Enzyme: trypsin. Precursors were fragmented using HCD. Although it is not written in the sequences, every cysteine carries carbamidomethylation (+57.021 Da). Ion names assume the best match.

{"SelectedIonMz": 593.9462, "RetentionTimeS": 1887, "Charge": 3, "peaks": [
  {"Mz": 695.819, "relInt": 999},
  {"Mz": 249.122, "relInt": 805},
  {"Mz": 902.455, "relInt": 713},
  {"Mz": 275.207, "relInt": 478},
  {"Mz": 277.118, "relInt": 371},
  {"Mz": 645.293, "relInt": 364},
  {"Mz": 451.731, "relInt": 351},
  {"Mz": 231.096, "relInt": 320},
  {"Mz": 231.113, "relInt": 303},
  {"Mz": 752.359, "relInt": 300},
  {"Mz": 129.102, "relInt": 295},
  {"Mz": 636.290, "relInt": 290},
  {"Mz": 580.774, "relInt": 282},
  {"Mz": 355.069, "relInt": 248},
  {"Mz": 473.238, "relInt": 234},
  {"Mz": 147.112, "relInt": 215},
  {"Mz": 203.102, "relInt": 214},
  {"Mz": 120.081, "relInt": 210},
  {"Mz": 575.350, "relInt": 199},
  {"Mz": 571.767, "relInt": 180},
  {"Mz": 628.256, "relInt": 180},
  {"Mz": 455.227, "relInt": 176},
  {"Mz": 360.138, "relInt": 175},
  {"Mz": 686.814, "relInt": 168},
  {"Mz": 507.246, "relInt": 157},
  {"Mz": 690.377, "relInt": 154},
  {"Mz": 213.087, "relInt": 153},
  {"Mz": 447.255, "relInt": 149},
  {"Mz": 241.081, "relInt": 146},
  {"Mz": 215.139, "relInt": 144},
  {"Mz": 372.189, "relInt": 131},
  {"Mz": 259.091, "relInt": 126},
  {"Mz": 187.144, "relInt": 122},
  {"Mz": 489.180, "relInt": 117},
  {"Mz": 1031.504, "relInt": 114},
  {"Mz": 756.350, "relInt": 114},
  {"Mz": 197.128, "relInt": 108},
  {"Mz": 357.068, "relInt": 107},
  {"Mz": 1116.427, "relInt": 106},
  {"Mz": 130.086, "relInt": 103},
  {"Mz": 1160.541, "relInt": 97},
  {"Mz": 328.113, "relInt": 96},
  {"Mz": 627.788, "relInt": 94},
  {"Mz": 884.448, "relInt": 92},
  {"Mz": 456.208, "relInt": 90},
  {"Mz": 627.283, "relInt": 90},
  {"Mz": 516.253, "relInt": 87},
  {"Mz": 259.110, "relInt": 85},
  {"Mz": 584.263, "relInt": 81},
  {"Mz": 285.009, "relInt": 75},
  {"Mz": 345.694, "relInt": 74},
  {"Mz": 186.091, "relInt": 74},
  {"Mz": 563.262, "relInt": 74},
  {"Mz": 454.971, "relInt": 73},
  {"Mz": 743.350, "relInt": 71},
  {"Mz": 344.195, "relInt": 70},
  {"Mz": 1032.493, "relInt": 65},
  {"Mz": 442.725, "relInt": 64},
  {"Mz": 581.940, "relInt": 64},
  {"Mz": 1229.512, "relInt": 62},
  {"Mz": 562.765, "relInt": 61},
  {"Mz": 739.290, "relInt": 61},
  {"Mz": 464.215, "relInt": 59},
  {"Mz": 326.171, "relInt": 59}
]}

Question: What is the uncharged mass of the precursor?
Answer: The calculation (m/z − 1.00728) × 3 returns 1778.817 Da.

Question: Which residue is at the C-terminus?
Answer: Lysine (K)

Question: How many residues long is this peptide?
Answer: Residues: 15.

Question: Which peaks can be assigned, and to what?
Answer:
  147.112 y1
  275.207 y2
  447.255 y4
  575.350 y5
  690.377 y6
  345.694 y6^2+
  902.455 y8
  451.731 y8^2+
  1031.504 y9
  516.253 y9^2+
  1160.541 y10
  580.774 y10^2+
  645.293 y11^2+
  695.819 y12^2+
  464.215 y12^3+
  752.359 y13^2+
  277.118 b2
  129.102 y1-H2O
  130.086 y1-NH3
  884.448 y8-H2O
  442.725 y8-H2O^2+
  507.246 y9-H2O^2+
  571.767 y10-H2O^2+
  636.290 y11-H2O^2+
  686.814 y12-H2O^2+
  743.350 y13-H2O^2+
  259.110 b2-H2O
  372.189 b3-H2O
  473.238 b4-H2O
  249.122 a2
  187.144 internal LT-CO
  197.128 internal LT-H2O
  203.102 internal TE-CO
  213.087 internal PD
  215.139 internal LT
  231.096 internal TE
  241.081 internal EE-H2O
  259.091 internal EE
  328.113 internal PDD
  360.138 internal TEE
  456.208 internal PDDK
  489.180 internal TEEE
  628.256 internal PDDKGD
  120.081 imm. F

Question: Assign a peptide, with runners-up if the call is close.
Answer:
1. EFLTEEEPDDKGDKK, 99%